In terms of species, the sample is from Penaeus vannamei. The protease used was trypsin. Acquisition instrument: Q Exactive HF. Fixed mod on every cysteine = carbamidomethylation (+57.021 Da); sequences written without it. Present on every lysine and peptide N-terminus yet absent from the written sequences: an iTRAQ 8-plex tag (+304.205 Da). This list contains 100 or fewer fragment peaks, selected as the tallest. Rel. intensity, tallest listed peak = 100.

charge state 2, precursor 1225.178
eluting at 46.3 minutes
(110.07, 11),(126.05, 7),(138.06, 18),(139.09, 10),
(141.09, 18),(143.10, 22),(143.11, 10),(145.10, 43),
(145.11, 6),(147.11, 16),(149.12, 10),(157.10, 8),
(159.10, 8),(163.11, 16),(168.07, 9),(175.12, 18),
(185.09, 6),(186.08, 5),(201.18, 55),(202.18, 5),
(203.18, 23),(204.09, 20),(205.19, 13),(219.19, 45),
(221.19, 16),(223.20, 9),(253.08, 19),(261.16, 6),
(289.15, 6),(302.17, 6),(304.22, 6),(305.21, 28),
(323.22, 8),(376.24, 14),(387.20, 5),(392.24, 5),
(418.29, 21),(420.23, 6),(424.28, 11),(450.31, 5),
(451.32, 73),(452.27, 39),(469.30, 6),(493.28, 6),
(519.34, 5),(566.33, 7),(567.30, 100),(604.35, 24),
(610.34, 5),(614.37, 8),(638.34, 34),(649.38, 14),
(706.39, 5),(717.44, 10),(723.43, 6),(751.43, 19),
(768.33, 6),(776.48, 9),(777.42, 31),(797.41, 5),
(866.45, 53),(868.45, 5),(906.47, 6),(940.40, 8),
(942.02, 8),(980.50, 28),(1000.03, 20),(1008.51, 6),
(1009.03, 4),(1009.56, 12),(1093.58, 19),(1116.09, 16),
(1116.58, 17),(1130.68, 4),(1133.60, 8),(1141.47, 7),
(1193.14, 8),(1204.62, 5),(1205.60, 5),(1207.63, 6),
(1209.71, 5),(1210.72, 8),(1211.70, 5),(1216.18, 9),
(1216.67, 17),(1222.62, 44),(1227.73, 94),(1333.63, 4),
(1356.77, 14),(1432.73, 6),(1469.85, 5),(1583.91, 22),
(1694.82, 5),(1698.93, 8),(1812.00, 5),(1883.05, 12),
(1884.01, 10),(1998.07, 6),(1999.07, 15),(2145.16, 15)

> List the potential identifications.
1. FDALDNIEPPTRPLDK, 0.99

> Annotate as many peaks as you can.
- b2, 567.30
- y8, 1227.73
- y1, 451.32
- b5, 866.45
- b8, 1222.62
- b1, 452.27
- b3, 638.34
- b6, 980.50
- y11, 1583.91
- b15 2+, 1000.03
- b7, 1093.58
- b4, 751.43
- p-NH3 2+, 1216.67
- b15, 1999.07
- y9, 1356.77
- y14, 1883.05
- a1, 424.28
- b14, 1884.01
- y4, 776.48
- p-H2O 2+, 1216.18
- y8-NH3, 1210.72
- y12, 1698.93
- y14 2+, 942.02
- y8 2+, 614.37
- a4, 723.43
- y15, 1998.07
- a3, 610.34
- y8-H2O, 1209.71
- b8-NH3, 1205.60
- y13, 1812.00
- y10, 1469.85
- b8-H2O, 1204.62
- y7, 1130.68

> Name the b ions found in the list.
b1, b2, b3, b4, b5, b6, b7, b8, b14 and b15.